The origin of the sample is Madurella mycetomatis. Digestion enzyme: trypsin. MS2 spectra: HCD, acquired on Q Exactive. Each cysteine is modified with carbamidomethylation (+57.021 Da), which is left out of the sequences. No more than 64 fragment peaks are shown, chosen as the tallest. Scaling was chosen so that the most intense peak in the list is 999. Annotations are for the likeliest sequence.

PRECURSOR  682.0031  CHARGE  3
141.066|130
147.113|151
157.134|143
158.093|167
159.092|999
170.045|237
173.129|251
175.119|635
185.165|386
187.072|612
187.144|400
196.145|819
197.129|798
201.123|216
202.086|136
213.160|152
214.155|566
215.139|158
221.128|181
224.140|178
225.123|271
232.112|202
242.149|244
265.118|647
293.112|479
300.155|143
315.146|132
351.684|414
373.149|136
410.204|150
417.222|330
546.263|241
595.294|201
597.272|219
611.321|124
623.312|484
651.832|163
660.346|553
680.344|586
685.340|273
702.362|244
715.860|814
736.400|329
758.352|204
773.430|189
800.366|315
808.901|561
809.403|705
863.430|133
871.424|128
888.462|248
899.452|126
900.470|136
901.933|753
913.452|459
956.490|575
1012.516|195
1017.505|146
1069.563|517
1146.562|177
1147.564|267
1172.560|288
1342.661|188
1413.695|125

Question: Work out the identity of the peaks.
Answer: 175.12: y1; 417.22: y4; 546.26: y5; 702.36: y6; 351.68: y6^2; 595.29: y10^2; 651.83: y11^2; 680.34: y12^2; 715.86: y13^2; 808.90: y14^2; 901.93: y16^2; 242.15: b2; 685.34: b6; 1342.66: b12; 158.09: y1-17; 265.12: y5-17^2; 800.37: y7-17; 913.45: y8-17; 1012.52: y9-17; 1172.56: y10-17; 1413.70: y13-17; 224.14: b2-18; 225.12: b2-17; 410.20: b4-18; 597.27: b5-17; 214.16: a2; 185.17: internal VL-28; 187.07: internal GE; 213.16: internal VL; 300.16: internal LGE; 315.15: internal WAG; 373.15: internal GEW; 159.09: immonium W; 809.40: y14^2 M+1

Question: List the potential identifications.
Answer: QLGEWAGLCVLDREGNAR
Est. probability: 0.99
Alternatives: none in contention

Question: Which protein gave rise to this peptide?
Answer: 40S ribosomal protein S12 (MMYC01_208485, A0A175VQW5), residues 99 to 116.

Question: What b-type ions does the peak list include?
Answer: b2, b6 and b12.

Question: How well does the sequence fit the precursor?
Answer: We calculate m/z 682.0058, so the error is -4.0 ppm.

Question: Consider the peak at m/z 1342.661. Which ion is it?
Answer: At m/z 1342.661 the ion is b12, which denotes the first 12 residues (QLGEWAGLCVLD), charge 1+.